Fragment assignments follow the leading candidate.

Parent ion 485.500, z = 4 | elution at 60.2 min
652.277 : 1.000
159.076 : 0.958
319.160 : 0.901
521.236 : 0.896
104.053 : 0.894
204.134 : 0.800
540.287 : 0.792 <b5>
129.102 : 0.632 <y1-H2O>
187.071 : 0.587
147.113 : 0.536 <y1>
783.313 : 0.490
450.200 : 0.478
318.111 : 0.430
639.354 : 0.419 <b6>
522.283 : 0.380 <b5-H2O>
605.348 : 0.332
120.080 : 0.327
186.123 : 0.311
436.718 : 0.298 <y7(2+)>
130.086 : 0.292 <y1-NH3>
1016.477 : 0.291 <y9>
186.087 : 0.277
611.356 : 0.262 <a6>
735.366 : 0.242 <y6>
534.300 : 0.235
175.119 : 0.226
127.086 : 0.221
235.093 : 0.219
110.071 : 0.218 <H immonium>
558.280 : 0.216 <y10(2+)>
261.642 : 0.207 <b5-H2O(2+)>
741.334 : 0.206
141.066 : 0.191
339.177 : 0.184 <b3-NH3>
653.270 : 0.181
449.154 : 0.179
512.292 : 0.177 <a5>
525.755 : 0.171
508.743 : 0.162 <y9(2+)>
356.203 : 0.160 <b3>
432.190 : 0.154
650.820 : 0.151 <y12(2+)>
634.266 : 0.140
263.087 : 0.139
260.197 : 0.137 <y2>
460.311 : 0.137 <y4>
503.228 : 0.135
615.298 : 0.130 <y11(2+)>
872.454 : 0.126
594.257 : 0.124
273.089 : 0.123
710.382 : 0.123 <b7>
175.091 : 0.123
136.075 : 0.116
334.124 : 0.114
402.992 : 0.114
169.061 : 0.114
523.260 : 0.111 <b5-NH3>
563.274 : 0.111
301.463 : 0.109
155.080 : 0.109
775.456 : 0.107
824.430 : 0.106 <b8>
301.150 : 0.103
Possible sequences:
1. QRAPSVANVGSHC[+57.0215]DLSLK, probability 99%
Modified residues: carbamidomethylation on C13
Molecular formula: C80H135N27O27S
Matched intensity: 34%
Bond coverage: 11 of 17
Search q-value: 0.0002
Precursor neutral mass: 1937.971 Da
Order not shown by the fragments: Q1-A3, P4-S5, G10-S11, C13-D14, L15-S16

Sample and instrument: Taxonomy: Sus scrofa domesticus. Digest: trypsin. Spectra were acquired by HCD fragmentation; the instrument was Q Exactive HF.